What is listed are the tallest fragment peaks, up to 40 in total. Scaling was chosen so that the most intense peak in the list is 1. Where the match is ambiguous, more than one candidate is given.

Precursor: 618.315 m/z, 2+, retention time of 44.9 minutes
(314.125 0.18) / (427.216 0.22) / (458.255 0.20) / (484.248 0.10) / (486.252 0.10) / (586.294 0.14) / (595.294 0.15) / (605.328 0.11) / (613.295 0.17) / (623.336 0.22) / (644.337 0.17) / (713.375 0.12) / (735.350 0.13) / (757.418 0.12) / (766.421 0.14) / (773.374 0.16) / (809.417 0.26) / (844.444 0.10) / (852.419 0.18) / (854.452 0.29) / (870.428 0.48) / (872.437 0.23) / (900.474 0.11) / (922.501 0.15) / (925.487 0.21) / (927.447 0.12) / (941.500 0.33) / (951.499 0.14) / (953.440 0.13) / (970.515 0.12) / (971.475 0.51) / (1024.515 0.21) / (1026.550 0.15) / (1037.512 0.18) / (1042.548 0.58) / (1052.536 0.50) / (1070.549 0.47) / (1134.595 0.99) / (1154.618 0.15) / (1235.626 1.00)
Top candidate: TPDLWKETVF, 0.99
Modified residues: none
Calculated monoisotopic mass: 1234.6234 Da
Matched intensity: 65%
Bonds covered: 8 of 9
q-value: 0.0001
From protein: Small ribosomal subunit protein uS5 (RPS2, P15880)
Protein positions: 252-261
Observed mass: 1234.615 Da
Order not fixed by the main ion series: K6-E7
Assignments:
ion	m/z
b4	427.216
int(KETV)	458.255
b8 2+	486.252
b5-H2O	595.294
y5-H2O	605.328
b5	613.295
y5	623.336
y6	809.417
b7-H2O	852.419
b7	870.428
y7	922.501
b8	971.475
y8	1037.512
a9	1042.548
b9-H2O	1052.536
b9	1070.549
y9	1134.595
parent	1235.626

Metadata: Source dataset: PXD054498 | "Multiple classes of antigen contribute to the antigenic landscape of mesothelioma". Sample source (organism): Homo sapiens. The study maps the HLA class I immunopeptidome of mesothelioma to find candidate vaccine antigens such as cancer-testis antigens, endogenous retrovirus peptides and modified peptides. This deposit holds four pleural effusion cell samples, one per patient with epithelioid mesothelioma, each analysed once; there is no control group. Experimental condition: material: pleural effusion cells; clinical group: epithelioid malignant pleural mesothelioma; extract: HLA class I peptides (W6/32 immunoprecipitation). Protease treatment was omitted before the peptides were measured. The measurements were made on Bruker Daltonics timsTOF series.